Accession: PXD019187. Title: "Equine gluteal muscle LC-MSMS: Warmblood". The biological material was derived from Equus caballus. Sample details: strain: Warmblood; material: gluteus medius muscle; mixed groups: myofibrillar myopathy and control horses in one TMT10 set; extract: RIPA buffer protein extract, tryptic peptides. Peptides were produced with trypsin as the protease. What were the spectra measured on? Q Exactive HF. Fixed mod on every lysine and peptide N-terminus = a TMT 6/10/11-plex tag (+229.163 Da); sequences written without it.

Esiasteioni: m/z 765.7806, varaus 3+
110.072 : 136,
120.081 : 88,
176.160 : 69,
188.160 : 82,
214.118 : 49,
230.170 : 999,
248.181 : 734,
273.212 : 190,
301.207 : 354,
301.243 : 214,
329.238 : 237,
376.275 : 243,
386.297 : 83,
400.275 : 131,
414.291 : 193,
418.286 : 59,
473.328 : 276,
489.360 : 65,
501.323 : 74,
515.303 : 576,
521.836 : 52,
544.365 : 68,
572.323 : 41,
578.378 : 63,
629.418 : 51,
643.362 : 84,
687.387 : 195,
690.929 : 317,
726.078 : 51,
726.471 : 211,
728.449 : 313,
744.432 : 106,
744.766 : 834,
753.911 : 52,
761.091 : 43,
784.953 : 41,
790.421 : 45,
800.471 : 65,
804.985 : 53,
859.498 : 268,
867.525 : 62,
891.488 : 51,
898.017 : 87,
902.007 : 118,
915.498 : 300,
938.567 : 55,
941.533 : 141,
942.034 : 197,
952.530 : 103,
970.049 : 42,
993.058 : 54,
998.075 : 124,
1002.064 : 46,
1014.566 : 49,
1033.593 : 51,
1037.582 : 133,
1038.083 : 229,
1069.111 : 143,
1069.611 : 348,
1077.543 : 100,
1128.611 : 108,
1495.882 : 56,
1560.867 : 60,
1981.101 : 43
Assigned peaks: 376.275 y1, 473.328 y2, 544.365 y3, 728.449 y5, 690.929 y11(2+), 1495.882 y12, 804.985 y13(2+), 898.017 y15(2+), 941.533 y16(2+), 998.075 y17(2+), 301.207 b1, 414.291 b2, 501.323 b3, 687.387 b5, 800.471 b6, 915.498 b7, 1014.566 b8, 1128.611 b9, 867.525 y6-NH3, 938.567 y7-NH3, 273.212 a1, 386.297 a2, 230.170 whole tag, 942.034 y16(2+)+i
Likeliest peptide: AISGEIDVNVIARPSAPK 0.99
PTMs: only the fixed ones
Elemental formula: C96[13C]8H177N25[15N]2O30
Precursor mass error: -7.1 ppm
Bonds covered: 12 of 17
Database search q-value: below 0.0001
Source protein: Titin (TTN, A0A5F5PKC5)
Residues: 14365-14382
Neutral mass: 2294.320 Da
Residues whose order the peaks leave open: G4-E5, V10-R13, P14-S15